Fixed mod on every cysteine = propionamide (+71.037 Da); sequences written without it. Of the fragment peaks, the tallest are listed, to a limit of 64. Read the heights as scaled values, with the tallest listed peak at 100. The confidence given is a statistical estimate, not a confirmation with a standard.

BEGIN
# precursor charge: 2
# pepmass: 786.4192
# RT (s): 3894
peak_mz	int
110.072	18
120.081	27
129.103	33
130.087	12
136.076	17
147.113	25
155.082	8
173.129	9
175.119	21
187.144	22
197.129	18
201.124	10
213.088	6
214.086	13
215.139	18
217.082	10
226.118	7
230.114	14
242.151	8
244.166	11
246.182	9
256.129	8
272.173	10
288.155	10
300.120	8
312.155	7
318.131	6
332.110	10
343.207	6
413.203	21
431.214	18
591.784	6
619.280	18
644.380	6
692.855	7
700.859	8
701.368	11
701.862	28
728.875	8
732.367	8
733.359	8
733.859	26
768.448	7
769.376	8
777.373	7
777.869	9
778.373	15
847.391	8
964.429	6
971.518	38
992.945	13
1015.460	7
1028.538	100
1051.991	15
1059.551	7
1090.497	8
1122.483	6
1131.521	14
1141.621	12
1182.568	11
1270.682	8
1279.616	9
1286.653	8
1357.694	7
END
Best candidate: ITDTIGPTETSIAPR - 99%
Chemical formula: C67H114N18O25 | Precursor error: +2.3 ppm | Matched intensity: 37% | Bonds covered: 8 of 14 | Protein match: BMP-2-inducible protein kinase (BMP2K, Q9NSY1) | Protein positions: 357-371 | Precursor neutral mass: 1570.824 Da
Interpreted peaks:
175.12,y(1)
187.14,a(2)
197.13,b(2)-H2O
215.14,b(2)
256.13,int. GPT
272.17,y(2)
300.12,int. TDT-H2O
312.16,b(3)-H2O
318.13,int. TDT
343.21,y(3)
413.20,b(4)-H2O
431.21,b(4)
644.38,y(6)
971.52,y(9)
1028.54,y(10)
1141.62,y(11)
1357.69,y(13)

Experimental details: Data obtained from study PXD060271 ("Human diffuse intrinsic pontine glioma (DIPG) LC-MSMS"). Species of origin: Homo sapiens. Enzyme used for proteolysis: trypsin. The fragmentation method was HCD, and the measurements were made on Q Exactive HF.